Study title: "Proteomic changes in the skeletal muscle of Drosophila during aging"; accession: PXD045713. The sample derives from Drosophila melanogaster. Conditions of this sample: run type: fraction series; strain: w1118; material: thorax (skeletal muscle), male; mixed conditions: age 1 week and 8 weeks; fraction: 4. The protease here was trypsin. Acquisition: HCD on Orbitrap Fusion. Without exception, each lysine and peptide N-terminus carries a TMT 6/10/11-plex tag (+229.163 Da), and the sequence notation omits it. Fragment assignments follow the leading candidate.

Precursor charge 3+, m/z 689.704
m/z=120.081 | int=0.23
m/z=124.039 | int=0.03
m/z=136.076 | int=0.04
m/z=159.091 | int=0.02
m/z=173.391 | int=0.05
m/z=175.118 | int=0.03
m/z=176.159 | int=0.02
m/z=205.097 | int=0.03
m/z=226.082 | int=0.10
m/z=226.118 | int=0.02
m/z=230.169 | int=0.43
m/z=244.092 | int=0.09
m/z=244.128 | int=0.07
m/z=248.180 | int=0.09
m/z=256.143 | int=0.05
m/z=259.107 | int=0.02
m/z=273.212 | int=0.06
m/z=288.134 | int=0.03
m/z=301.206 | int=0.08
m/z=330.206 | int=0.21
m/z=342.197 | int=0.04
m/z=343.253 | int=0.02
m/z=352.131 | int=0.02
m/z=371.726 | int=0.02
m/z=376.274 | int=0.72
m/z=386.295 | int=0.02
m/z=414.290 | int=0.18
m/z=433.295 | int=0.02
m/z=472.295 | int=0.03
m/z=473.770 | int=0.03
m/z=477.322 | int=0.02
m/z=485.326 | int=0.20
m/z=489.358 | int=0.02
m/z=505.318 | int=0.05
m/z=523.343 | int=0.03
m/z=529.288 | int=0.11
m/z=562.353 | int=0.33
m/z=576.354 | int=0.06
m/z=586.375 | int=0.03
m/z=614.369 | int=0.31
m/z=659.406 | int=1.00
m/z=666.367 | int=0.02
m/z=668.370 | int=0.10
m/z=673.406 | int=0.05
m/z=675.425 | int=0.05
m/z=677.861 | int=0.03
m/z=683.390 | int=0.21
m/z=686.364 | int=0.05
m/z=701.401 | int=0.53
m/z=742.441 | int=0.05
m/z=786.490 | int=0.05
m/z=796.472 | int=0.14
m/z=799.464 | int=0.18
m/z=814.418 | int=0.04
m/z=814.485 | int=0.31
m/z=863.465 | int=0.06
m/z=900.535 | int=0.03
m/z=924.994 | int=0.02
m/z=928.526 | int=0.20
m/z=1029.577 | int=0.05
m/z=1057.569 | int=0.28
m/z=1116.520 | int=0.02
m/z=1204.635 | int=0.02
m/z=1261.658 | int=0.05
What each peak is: 376.274 (y1 +K) | 562.353 (y2 +W) | 659.406 (y3 +P) | 330.206 (y3++) | 863.465 (y5 +GM[Oxidation]) | 301.206 (b1 +A) | 414.290 (b2 +L) | 485.326 (b3 +A) | 614.369 (b4 +E) | 701.401 (b5 +S) | 814.485 (b6 +L) | 928.526 (b7 +N) | 1057.569 (b8 +E) | 1204.635 (b9 +F) | 1261.658 (b10 +G) | 742.441 (y4-CH4SO) | 799.464 (y5-CH4SO) | 683.390 (b5-H2O) | 796.472 (b6-H2O) | 273.212 (a1) | 386.295 (a2) | 586.375 (a4) | 673.406 (a5) | 786.490 (a6) | 900.535 (a7) | 1029.577 (a8) | 668.370 (p-CH4SO+++) | 205.097 (internal FG) | 226.082 (internal NE-H2O) | 244.092 (internal NE) | 352.131 (internal FGM[Oxidation]) | 120.081 (imm(F)) | 159.091 (imm(W)) | 230.169 (intact tag)
Best hit: ALAESLNEFGM[Oxidation]PWK
Probability correct: 99%
Mods: oxidation on M11
Protein match: threonine--tRNA ligase (ThrRS, Q8MRL7)
Residues the ladder does not order: none